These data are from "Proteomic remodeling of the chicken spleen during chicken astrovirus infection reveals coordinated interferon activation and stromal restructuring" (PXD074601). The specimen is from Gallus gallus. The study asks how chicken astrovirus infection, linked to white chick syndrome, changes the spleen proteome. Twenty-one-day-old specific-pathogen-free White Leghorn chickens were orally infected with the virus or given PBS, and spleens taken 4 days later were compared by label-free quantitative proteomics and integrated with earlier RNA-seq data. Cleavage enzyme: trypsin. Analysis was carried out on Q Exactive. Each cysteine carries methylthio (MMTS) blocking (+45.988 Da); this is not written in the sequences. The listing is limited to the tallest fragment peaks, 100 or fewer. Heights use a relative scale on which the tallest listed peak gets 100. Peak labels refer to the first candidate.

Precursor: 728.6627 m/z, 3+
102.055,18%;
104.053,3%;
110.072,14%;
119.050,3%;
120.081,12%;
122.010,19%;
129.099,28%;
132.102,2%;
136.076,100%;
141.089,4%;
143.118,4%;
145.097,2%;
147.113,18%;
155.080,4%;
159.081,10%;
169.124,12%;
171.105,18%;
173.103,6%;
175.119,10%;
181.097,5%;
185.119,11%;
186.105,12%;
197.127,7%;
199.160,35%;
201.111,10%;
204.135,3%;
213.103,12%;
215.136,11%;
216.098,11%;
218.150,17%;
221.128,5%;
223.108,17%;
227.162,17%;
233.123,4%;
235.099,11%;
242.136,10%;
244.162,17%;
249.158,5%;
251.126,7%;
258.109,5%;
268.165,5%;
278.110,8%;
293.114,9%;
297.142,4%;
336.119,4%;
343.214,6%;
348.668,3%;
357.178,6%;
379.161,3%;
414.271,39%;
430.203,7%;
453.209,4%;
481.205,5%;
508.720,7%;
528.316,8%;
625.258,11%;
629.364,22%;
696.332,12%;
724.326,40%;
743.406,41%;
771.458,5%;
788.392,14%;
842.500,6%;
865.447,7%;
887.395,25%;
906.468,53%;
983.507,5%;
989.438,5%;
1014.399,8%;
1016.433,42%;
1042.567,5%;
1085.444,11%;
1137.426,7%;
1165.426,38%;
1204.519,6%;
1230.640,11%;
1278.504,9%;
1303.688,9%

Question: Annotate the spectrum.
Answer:
  147.113 y1 +K
  218.150 y2 +A
  414.271 y4 +PV
  528.316 y5 +N
  629.364 y6 +T
  743.406 y7 +N
  906.468 y8 +Y
  481.205 b4
  625.258 b6 +SG
  724.326 b7 +V
  887.395 b8 +Y
  1016.433 b9 +E
  508.720 b9^2
  1165.426 b10 +C
  1278.504 b11 +I
  453.209 a4
  696.332 a7
  197.127 int(PV)
  216.098 int(NT)
  268.165 int(PVA)
  293.114 int(YE)
  379.161 int(YNT)
  102.055 imm E
  110.072 imm H
  136.076 imm Y

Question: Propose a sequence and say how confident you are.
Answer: VEDHSGVYECIYNTNPVAK (prob. 99%)